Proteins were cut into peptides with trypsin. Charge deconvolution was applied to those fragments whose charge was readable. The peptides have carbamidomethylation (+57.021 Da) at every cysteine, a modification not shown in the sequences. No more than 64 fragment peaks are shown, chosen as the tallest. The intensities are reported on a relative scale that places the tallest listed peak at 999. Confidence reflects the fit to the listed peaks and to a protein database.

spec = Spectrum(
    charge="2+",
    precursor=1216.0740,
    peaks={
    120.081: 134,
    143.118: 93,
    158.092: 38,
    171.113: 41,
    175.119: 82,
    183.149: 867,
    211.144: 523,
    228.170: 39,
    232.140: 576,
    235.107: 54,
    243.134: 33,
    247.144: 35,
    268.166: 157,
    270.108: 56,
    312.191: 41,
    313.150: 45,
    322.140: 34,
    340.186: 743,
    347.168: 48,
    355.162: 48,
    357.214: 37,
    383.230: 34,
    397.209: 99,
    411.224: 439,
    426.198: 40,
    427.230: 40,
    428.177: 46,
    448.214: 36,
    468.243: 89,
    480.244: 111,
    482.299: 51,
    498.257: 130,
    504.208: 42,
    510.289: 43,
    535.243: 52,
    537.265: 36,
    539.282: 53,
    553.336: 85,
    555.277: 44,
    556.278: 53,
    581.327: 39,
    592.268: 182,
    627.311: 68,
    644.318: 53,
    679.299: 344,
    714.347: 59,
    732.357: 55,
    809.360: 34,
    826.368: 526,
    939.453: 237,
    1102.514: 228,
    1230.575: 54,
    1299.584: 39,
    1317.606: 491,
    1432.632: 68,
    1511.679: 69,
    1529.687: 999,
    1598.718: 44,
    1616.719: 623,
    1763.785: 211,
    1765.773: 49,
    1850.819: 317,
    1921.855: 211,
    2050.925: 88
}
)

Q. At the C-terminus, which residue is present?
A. Arginine, symbol R.

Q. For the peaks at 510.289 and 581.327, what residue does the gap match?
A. A gap of 71.038 fits alanine (A), residue mass 71.037.

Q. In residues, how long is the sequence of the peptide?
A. 23 amino acid residues.

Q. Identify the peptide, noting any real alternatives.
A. GIPIEASFSPDSQYIFSGSTDGR (prob. 99%)

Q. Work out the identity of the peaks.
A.
* 1529.687 = y14
* 183.149 = internal IP-CO
* 340.186 = internal PIE
* 1616.719 = y15
* 232.140 = y2
* 826.368 = y8
* 211.144 = internal IP
* 1317.606 = y12
* 411.224 = internal PIEA
* 679.299 = y7
* 1850.819 = y17
* 939.453 = y9
* 1102.514 = y10
* 1763.785 = y16
* 1921.855 = y18
* 592.268 = y6
* 268.166 = b3
* 120.081 = imm F
* 498.257 = internal PIEAS
* 143.118 = a2
* 553.336 = a6
* 175.119 = y1
* 1511.679 = y14-H2O
* 1432.632 = y13
* 235.107 = internal SF
* 1230.575 = y11
* 535.243 = y5
* 482.299 = a5
* 347.168 = y3
* 428.177 = internal PDSQ
* 1598.718 = y15-H2O
* 510.289 = b5
* 171.113 = b2
* 1299.584 = y12-H2O
* 581.327 = b6
* 158.092 = y1-NH3
* 448.214 = y4
* 322.140 = internal SFS
* 243.134 = internal IE

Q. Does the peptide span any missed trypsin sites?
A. No missed cleavages.

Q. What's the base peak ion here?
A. m/z 1529.687 is labelled y14, which refers to the last 14 residues (PDSQYIFSGSTDGR), charge 1+.

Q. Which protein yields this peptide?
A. SFRICE_013273 (SFRICE_013273, A0A2H1WMB6, Spodoptera frugiperda), residues 297 to 319; it is shared, with other genes numbering 2.

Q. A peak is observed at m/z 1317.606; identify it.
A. Ion y12 is the peak at m/z 1317.606: the last 12 residues (SQYIFSGSTDGR), charge 1+.